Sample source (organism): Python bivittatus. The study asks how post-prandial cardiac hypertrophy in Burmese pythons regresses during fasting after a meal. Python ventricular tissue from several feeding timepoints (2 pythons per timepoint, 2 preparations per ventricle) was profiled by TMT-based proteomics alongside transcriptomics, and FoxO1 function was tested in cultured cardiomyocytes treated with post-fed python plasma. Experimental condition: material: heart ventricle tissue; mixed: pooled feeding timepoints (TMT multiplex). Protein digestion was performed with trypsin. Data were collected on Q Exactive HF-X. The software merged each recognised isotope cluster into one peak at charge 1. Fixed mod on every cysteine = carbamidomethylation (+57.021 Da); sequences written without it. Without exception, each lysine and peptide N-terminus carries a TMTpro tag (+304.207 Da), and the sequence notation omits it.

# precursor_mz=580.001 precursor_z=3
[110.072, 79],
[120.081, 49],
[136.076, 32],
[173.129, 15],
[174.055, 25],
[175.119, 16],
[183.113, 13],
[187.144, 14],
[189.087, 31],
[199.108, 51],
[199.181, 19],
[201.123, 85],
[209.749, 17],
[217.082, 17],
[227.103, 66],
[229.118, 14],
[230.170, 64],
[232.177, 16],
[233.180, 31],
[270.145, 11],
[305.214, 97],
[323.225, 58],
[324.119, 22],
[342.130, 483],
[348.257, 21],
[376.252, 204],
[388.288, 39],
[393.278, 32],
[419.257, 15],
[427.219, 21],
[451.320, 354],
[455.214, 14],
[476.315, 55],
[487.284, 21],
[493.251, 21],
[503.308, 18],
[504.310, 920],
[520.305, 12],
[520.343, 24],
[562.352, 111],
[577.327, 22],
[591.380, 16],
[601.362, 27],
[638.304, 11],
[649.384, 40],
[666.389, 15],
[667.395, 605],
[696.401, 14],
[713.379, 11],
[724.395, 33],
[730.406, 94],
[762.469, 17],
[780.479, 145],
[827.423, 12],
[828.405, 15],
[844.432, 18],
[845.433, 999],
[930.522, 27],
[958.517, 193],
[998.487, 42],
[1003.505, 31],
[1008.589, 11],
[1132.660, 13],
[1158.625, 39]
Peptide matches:
1. AQPEDIISEK	99%
Molecular formula: C64[13C]14H130N14[15N]4O25; Monoisotopic mass: 1736.9806 Da; Matched intensity: 85%; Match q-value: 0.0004; Order taken from the database: none
Explained peaks:
[110.072, 79] <?>,
[120.081, 49] <?>,
[136.076, 32] <?>,
[173.129, 15] <internal IS-CO>,
[174.055, 25] <?>,
[175.119, 16] <?>,
[183.113, 13] <internal IS-H2O>,
[187.144, 14] <?>,
[189.087, 31] <internal SE-CO>,
[199.108, 51] <internal PE-CO>,
[199.181, 19] <?>,
[201.123, 85] <internal IS>,
[209.749, 17] <?>,
[217.082, 17] <internal SE>,
[227.103, 66] <internal PE>,
[229.118, 14] <internal DI>,
[230.170, 64] <?>,
[232.177, 16] <?>,
[233.180, 31] <?>,
[270.145, 11] <?>,
[305.214, 97] <cleaved tag>,
[323.225, 58] <?>,
[324.119, 22] <internal PED-H2O>,
[342.130, 483] <internal PED>,
[348.257, 21] <a1>,
[376.252, 204] <b1>,
[388.288, 39] <?>,
[393.278, 32] <?>,
[419.257, 15] <?>,
[427.219, 21] <?>,
[451.320, 354] <y1>,
[455.214, 14] <internal PEDI>,
[476.315, 55] <a2>,
[487.284, 21] <b2-NH3>,
[493.251, 21] <?>,
[503.308, 18] <?>,
[504.310, 920] <b2>,
[520.305, 12] <?>,
[520.343, 24] <?>,
[562.352, 111] <y2-H2O>,
[577.327, 22] <?>,
[591.380, 16] <?>,
[601.362, 27] <b3>,
[638.304, 11] <?>,
[649.384, 40] <y3-H2O>,
[666.389, 15] <?>,
[667.395, 605] <y3>,
[696.401, 14] <?>,
[713.379, 11] <b4-NH3>,
[724.395, 33] <?>,
[730.406, 94] <b4>,
[762.469, 17] <y4-H2O>,
[780.479, 145] <y4>,
[827.423, 12] <b5-H2O>,
[828.405, 15] <b5-NH3>,
[844.432, 18] <?>,
[845.433, 999] <b5>,
[930.522, 27] <a6>,
[958.517, 193] <b6>,
[998.487, 42] <?>,
[1003.505, 31] <?>,
[1008.589, 11] <y6>,
[1132.660, 13] <?>,
[1158.625, 39] <b8>